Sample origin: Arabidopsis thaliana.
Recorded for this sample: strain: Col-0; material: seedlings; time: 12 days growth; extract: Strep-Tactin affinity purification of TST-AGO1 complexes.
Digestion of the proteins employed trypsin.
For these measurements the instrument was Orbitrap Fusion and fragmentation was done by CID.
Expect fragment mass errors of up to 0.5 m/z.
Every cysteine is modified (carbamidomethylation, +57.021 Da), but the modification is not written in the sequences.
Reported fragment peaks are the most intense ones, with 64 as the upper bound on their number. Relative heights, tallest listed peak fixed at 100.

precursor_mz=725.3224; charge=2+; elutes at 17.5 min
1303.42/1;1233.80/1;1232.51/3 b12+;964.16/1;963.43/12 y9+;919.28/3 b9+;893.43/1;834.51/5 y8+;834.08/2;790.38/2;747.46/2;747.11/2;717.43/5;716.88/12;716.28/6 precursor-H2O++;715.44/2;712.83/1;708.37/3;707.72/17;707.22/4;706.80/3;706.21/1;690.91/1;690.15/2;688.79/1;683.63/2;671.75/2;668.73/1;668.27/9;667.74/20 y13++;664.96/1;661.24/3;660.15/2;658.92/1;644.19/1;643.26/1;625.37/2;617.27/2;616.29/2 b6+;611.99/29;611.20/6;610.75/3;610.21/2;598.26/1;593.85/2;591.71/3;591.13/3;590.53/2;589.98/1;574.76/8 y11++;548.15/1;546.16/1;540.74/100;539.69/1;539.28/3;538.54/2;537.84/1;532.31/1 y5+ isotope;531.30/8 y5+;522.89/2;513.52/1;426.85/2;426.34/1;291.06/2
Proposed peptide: DGEGKESSEPSEAK
Reliability: 0.99
Mods: none
Formula: C57H92N16O28
Precursor error: +2.4 ppm
Cleavages seen: 6 of 13
Stretches of unproven order: G2-E3, G4-K5, S7-E9, P10-E12, A13-K14